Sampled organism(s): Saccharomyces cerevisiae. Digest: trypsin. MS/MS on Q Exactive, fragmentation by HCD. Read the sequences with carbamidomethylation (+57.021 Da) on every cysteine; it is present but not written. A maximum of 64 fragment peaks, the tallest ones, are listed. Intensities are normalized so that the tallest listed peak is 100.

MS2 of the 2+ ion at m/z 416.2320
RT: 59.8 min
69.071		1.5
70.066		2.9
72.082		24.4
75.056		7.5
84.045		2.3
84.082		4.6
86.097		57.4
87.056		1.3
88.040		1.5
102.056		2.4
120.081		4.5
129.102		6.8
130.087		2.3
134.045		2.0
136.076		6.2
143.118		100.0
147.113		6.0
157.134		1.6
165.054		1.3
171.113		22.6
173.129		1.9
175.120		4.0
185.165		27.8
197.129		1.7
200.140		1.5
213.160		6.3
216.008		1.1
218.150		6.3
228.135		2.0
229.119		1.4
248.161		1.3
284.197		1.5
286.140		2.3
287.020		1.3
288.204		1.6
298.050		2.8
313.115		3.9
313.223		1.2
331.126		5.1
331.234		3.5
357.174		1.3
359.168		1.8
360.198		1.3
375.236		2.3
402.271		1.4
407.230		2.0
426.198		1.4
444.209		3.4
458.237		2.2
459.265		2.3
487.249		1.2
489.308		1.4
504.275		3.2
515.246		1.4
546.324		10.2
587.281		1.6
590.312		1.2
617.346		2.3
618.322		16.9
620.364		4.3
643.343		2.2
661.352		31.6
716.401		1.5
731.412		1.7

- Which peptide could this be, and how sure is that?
  GIDGSALAK
How sure: 99%

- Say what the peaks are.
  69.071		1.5 unknown
70.066		2.9 unknown
72.082		24.4 unknown
75.056		7.5 unknown
84.045		2.3 unknown
84.082		4.6 immonium K-NH3
86.097		57.4 immonium L/I
87.056		1.3 unknown
88.040		1.5 immonium D
102.056		2.4 unknown
120.081		4.5 unknown
129.102		6.8 y1-H2O
130.087		2.3 y1-NH3
134.045		2.0 unknown
136.076		6.2 unknown
143.118		100.0 a2
147.113		6.0 y1
157.134		1.6 unknown
165.054		1.3 unknown
171.113		22.6 b2
173.129		1.9 unknown
175.120		4.0 unknown
185.165		27.8 unknown
197.129		1.7 unknown
200.140		1.5 y2-H2O
213.160		6.3 unknown
216.008		1.1 unknown
218.150		6.3 y2
228.135		2.0 unknown
229.119		1.4 internal ID
248.161		1.3 unknown
284.197		1.5 unknown
286.140		2.3 b3
287.020		1.3 unknown
288.204		1.6 unknown
298.050		2.8 unknown
313.115		3.9 unknown
313.223		1.2 y3-H2O
331.126		5.1 internal DGSA
331.234		3.5 y3
357.174		1.3 unknown
359.168		1.8 unknown
360.198		1.3 unknown
375.236		2.3 unknown
402.271		1.4 y4
407.230		2.0 precursor-H2O²⁺
426.198		1.4 unknown
444.209		3.4 unknown
458.237		2.2 unknown
459.265		2.3 unknown
487.249		1.2 unknown
489.308		1.4 y5
504.275		3.2 unknown
515.246		1.4 unknown
546.324		10.2 y6
587.281		1.6 unknown
590.312		1.2 unknown
617.346		2.3 unknown
618.322		16.9 unknown
620.364		4.3 unknown
643.343		2.2 y7-H2O
661.352		31.6 y7
716.401		1.5 unknown
731.412		1.7 unknown

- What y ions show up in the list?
  y1, y2, y3, y4, y5, y6 and y7.

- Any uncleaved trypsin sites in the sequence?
  Zero missed sites.